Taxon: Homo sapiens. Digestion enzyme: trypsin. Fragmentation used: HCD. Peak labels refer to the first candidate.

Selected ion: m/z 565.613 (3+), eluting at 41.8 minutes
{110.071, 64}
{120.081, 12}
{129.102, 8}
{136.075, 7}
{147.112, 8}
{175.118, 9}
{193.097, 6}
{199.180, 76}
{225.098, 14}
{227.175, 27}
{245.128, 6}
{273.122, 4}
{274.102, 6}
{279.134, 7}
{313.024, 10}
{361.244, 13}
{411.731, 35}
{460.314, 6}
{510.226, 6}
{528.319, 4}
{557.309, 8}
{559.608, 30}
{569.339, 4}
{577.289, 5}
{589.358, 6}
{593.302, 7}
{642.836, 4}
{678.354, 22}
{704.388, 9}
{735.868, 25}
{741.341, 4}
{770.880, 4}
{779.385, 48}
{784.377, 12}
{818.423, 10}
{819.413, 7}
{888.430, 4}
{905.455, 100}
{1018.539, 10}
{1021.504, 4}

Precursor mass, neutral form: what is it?
Multiplying (m/z − 1.00728) by 3 gives a neutral mass of 1693.817 Da.

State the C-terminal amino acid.
R = arginine.

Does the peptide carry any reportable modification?
Modifications to report: none.

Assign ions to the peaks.
175.118 (y1+), 411.731 (y6++), 593.302 (y9++), 642.836 (y10++), 678.354 (y11++), 735.868 (y12++), 779.385 (y13++), 225.098 (b2+), 510.226 (b5+), 528.319 (y4-NH3+), 1021.504 (y8-NH3+), 559.608 (precursor-H2O+++), 274.102 (SDA internal), 110.071 (H immonium), 120.081 (F immonium), 136.075 (Y immonium)

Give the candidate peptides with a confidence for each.
HSDAVFTDNYTRLR
Estimated probability: 0.99

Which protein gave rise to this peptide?
VIP peptides (VIP, P01282), residues 125 to 138.

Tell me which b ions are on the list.
b2 and b5.

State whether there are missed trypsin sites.
Yes, 1: after R12.